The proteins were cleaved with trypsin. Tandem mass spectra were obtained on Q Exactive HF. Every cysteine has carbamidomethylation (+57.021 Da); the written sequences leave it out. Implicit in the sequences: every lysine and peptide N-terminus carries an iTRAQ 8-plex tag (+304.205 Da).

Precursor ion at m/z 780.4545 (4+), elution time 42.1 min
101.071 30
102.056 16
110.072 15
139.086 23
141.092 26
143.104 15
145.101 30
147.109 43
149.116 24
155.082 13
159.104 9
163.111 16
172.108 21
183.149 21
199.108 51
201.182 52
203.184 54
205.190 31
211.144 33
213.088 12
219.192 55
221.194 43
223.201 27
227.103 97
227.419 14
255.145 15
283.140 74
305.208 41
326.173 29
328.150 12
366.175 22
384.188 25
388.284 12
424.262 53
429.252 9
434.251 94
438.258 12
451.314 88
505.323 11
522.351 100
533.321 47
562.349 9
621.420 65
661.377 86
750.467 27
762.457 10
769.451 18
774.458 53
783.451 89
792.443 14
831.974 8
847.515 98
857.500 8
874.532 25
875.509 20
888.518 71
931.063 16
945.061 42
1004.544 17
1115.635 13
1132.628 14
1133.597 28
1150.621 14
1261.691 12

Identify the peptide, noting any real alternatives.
{"EVQITEEKPLLPGQTPEVAK": 0.99}

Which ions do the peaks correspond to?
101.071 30 imm Q
102.056 16 imm E
110.072 15 ?
139.086 23 ?
141.092 26 ?
143.104 15 ?
145.101 30 ?
147.109 43 ?
149.116 24 ?
155.082 13 PG internal
159.104 9 ?
163.111 16 ?
172.108 21 ?
183.149 21 PL-28 internal
199.108 51 TP internal
201.182 52 ?
203.184 54 ?
205.190 31 ?
211.144 33 PL internal
213.088 12 ?
219.192 55 ?
221.194 43 ?
223.201 27 ?
227.103 97 PE internal
227.419 14 ?
255.145 15 ?
283.140 74 PGQ internal
305.208 41 ?
326.173 29 ?
328.150 12 TPE internal
366.175 22 ?
384.188 25 PGQT internal
388.284 12 ?
424.262 53 y5(2+)
429.252 9 ?
434.251 94 b1
438.258 12 ?
451.314 88 y1
505.323 11 a2
522.351 100 y2
533.321 47 b2
562.349 9 EK internal
621.420 65 y3
661.377 86 b3
750.467 27 y4
762.457 10 ?
769.451 18 ?
774.458 53 b4
783.451 89 b8(2+)
792.443 14 ?
831.974 8 b9(2+)
847.515 98 y5
857.500 8 b5-18
874.532 25 ?
875.509 20 b5
888.518 71 b10(2+)
931.063 16 ?
945.061 42 b11(2+)
1004.544 17 b6
1115.635 13 y8-18
1132.628 14 ?
1133.597 28 b7
1150.621 14 ?
1261.691 12 ?